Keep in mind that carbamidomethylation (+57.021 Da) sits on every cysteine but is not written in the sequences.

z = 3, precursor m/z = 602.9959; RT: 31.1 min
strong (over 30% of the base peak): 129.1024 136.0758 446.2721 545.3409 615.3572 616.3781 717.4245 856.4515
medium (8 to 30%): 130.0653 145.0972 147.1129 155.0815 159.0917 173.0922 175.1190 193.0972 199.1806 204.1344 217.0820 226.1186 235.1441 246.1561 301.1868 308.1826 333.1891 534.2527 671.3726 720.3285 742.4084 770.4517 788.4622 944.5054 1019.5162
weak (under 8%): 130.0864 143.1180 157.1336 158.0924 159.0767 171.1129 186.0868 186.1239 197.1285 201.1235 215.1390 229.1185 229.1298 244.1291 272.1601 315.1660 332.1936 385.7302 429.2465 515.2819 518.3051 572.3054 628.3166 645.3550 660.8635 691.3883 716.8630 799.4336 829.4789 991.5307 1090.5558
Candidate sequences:
* KASVEGVAGGYATAVLSAR	very high
Elemental formula: C78H131N23O26
Precursor error: +1.3 ppm
Intensity explained: 64%
Bonds covered: 14 of 18
Source protein: Type IV pilus, prepilin-like protein (MSHB) (mshB, B6EM79)
Position in protein: 41-59
Organism: Aliivibrio salmonicida
Neutral mass: 1805.966 Da
Ions assigned: {"imm. Y": 136.08, "internal VA-CO": 143.12, "internal AT-CO": 145.10, "internal AT-H2O": 155.08, "y1-NH3": 158.09, "internal AS": 159.08, "internal VA": 171.11, "internal AT": 173.09, "y1": 175.12, "internal AGG": 186.09, "internal LS": 201.12, "internal ATA-H2O": 226.12, "internal VE": 229.12, "y2-NH3": 229.13, "internal ATA": 244.13, "y2": 246.16, "internal TAV": 272.16, "y3": 333.19, "y8-H2O^2": 385.73, "y4-NH3": 429.25, "y4": 446.27, "b5": 515.28, "y5": 545.34, "b6": 572.31, "y6": 616.38, "b7": 671.37, "y7": 717.42, "b8": 742.41, "y8-H2O": 770.45, "y8": 788.46, "b9": 799.43, "b10": 856.45, "b11": 1019.52, "b12": 1090.56}

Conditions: Source species: Aliivibrio salmonicida LFI1238. Recorded for this sample: strain: LFI1238; medium: minimal medium with 1% beta-chitin as sole carbon source; time: mid-exponential phase. Digest: trypsin. Spectra from Q Exactive, fragmentation method HCD.